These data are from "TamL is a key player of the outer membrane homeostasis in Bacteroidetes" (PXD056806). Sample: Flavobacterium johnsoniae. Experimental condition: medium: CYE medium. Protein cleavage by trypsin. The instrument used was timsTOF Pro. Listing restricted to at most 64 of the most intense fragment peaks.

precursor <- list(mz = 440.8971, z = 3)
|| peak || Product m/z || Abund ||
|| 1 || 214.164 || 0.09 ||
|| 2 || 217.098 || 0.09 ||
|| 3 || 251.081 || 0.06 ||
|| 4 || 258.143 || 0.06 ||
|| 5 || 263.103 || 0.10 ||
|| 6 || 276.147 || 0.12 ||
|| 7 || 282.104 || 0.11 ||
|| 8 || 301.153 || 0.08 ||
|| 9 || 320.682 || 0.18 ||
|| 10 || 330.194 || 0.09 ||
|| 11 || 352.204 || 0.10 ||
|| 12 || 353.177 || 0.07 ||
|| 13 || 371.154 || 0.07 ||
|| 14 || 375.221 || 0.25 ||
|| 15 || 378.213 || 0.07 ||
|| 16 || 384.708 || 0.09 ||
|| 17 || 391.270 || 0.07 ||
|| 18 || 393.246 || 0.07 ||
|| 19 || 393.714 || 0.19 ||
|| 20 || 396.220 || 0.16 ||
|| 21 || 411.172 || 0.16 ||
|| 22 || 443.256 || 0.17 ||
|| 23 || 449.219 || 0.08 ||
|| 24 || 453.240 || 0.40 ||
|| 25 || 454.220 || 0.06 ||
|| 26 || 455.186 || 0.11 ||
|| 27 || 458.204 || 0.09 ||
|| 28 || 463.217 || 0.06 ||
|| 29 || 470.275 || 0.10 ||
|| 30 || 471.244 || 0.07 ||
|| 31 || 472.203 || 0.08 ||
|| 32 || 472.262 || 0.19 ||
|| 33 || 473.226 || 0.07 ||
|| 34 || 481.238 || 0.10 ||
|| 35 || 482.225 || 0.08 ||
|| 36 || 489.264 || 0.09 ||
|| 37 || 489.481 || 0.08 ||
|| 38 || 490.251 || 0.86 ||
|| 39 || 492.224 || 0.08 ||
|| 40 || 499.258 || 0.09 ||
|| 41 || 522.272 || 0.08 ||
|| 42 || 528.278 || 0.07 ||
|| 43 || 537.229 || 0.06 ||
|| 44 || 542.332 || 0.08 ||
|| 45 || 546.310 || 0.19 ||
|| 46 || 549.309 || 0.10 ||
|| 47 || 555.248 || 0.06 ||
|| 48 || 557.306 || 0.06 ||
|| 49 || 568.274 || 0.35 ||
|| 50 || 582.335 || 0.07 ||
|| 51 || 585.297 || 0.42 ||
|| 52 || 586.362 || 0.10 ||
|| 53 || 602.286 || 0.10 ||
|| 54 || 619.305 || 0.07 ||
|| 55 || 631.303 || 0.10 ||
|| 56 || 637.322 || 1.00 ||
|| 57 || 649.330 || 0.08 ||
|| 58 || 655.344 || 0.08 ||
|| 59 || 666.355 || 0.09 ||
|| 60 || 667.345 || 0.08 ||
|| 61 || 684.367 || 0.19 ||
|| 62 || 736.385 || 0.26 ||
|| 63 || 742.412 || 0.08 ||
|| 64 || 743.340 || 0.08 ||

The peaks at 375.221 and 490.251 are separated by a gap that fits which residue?
The observed gap, 115.030, agrees with the residue mass of aspartate (D), 115.027.

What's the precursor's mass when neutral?
The neutral mass is 1319.669 Da, from (m/z − 1.00728) × 3.

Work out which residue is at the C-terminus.
That is lysine (K).

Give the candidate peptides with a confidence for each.
GKDGINVFDVQ(deam)K [0.98]

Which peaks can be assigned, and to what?
  375.221 y3 +VQ(deam)K
  490.251 y4 +D
  637.322 y5 +F
  736.385 y6 +V
  568.274 y10++
  301.153 b3 +GKD
  585.297 b6 +GIN
  684.367 b7 +V
  258.143 y2-H2O
  473.226 y4-NH3
  619.305 y5-H2O
  453.240 b5-H2O
  666.355 b7-H2O
  667.345 b7-NH3
  557.306 a6
  263.103 int(FD)

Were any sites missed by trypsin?
No cut occurred after K2, so the count is 1.